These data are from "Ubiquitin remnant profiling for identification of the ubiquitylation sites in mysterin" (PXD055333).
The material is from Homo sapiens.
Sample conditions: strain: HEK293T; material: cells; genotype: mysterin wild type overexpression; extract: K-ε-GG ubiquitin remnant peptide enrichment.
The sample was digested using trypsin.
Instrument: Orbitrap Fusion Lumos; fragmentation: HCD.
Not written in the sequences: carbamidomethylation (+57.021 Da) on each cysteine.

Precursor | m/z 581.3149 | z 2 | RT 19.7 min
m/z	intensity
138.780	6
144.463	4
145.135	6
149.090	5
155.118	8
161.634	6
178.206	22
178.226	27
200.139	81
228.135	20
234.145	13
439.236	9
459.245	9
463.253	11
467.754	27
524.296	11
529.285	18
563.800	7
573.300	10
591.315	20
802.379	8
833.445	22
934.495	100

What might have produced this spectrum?
NITK(+114.04)QTQSK, 99%

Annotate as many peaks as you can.
y2+ 234.15
y4+ 463.25
y5+ 591.32
y6+ 833.45
y7+ 934.50
y7++ 467.75
y8++ 524.30
b2+ 228.14
y5-H2O+ 573.30
y7-NH3++ 459.25
a2+ 200.14